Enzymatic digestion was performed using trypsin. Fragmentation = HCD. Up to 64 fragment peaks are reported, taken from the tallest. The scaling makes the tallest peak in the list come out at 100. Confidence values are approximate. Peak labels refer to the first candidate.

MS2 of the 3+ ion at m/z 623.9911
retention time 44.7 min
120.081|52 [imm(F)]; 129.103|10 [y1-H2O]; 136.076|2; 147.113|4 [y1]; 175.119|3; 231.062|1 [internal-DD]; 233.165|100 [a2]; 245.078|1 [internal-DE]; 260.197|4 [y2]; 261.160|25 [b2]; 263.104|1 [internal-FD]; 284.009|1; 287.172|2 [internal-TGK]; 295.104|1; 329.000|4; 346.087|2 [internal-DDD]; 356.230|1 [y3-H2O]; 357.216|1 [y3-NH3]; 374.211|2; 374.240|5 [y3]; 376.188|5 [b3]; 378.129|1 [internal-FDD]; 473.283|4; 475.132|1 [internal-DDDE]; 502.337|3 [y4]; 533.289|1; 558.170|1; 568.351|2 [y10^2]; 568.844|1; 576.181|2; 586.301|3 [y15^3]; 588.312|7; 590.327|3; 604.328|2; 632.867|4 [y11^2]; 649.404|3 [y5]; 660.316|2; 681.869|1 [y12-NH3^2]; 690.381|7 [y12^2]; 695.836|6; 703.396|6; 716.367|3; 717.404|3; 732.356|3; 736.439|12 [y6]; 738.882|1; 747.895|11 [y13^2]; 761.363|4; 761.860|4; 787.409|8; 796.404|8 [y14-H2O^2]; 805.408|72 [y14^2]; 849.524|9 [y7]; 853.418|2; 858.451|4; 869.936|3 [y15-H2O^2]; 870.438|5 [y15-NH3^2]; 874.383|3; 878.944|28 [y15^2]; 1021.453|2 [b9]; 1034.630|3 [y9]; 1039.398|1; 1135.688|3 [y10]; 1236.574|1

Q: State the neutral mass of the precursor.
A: From (m/z − 1.00728) × 3 we get 1868.951 Da.

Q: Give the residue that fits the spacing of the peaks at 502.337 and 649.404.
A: The match is phenylalanine (F): gap 147.067, residue mass 147.068.

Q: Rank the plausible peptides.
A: LFDDDETGKISFKNLK - 99%